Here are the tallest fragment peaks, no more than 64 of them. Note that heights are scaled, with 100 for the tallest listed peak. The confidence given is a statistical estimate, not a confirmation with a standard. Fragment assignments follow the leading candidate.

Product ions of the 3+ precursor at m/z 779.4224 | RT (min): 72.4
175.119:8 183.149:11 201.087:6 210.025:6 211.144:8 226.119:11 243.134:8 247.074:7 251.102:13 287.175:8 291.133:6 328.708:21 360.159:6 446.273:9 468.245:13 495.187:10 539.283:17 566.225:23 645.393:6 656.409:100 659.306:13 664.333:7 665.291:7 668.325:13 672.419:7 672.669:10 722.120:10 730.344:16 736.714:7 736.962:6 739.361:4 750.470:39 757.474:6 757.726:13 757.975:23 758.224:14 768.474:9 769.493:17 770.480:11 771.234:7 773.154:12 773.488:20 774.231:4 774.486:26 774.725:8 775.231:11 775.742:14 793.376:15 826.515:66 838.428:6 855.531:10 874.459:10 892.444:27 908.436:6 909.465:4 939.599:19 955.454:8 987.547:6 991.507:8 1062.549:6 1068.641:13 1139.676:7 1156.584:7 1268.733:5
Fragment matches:
m/z 175.119: y1+ +R
m/z 446.273: y4+ +VTA
m/z 656.409: y6+ +PI
m/z 328.708: y6++
m/z 769.493: y7+ +I
m/z 826.515: y8+ +G
m/z 939.599: y9+ +I
m/z 1068.641: y10+ +E
m/z 1139.676: y11+ +A
m/z 1268.733: y12+ +E
m/z 247.074: b2+ +MD
m/z 360.159: b3+ +L
m/z 659.306: b6+ +EGL
m/z 730.344: b7+ +A
m/z 955.454: b9+ +PQ
m/z 468.245: int. PQLE
m/z 539.283: int. PQLEA
m/z 668.325: int. PQLEAE
Candidates, best first:
1. MDLEGLAPQLEAEIGIPIVTAR	confident
Mods: none | Elemental formula: C103H174N26O33S | Monoisotopic mass: 2335.2457 Da | Precursor error: -0.2 ppm | Protein match: Light-independent protochlorophyllide reductase subunit N (chlN, P28372) | Taxon: Synechocystis sp. | Measured neutral mass: 2335.245 Da | Residues the ladder does not order: M1-D2, E4-L6, P8-Q9, P17-I18, V19-A21

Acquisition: Species sampled: Synechocystis sp. PCC 6803 substr. GT-I. Sample conditions: strain: PCC 6803 substrain GT-I; material: cells; medium: BG-11; setting: turbidostat photobioreactor, artificial day-night light regime, 7% CO2. Protein digestion was performed with trypsin. For these measurements the instrument was Q Exactive HF and fragmentation was done by HCD.